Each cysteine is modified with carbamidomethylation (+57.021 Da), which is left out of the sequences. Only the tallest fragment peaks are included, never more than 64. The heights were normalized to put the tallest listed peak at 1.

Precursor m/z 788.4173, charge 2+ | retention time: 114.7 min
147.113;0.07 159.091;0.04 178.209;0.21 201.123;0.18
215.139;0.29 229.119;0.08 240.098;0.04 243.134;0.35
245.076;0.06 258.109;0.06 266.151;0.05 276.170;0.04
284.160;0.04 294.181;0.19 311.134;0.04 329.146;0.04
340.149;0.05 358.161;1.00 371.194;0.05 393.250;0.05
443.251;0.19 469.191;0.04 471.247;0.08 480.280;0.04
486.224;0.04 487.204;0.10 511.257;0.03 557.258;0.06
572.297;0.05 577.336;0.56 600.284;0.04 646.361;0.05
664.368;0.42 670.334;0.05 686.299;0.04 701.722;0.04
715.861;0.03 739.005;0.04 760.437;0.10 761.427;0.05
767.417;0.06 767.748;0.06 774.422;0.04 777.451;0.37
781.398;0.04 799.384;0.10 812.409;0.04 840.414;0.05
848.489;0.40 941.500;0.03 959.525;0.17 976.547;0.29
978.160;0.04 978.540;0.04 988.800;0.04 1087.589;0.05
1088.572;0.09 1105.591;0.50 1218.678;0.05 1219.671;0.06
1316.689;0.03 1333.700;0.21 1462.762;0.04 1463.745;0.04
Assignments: 358.161: b3; 577.336: y5; 1105.591: y10; 664.368: y6; 848.489: y8; 777.451: y7; 243.134: b2; 215.139: a2; 976.547: y9; 1333.700: y12; 443.251: a4; 294.181: y2; 201.123: LS internal; 959.525: y9-NH3; 487.204: EDIE internal; 799.384: b7; 1088.572: y10-NH3; 229.119: DI internal; 471.247: b4; 147.113: y1; 245.076: ED internal; 258.109: EQ internal; 1219.671: y11 13C; 1087.589: y10-H2O; 572.297: a5; 1218.678: y11; 393.250: y3; 266.151: PSV-H2O internal; 340.149: b3-H2O; 646.361: y6-H2O; 371.194: IEQ internal; 329.146: EQA internal; 240.098: EQ-H2O internal; 480.280: y4; 311.134: EQA-H2O internal; 486.224: DIEQ internal; 600.284: b5; 284.160: PSV internal; 276.170: y2-H2O
Assignment: LEDIEQALSPSVFK
Posterior probability: 0.99
Mods: none
Theoretical neutral mass: 1574.8192 Da
Matched intensity: 84%
Precursor neutral mass: 1574.820 Da

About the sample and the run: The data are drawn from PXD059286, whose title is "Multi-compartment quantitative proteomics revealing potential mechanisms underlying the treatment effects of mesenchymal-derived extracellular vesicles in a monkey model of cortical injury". Sample organism: Macaca mulatta. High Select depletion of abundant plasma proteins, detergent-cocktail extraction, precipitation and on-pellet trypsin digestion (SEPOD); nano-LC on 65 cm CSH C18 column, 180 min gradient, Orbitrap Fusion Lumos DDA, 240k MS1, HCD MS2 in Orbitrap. The peptides result from digestion with trypsin. The measurements used Orbitrap Fusion Lumos as the mass spectrometer and HCD for fragmentation.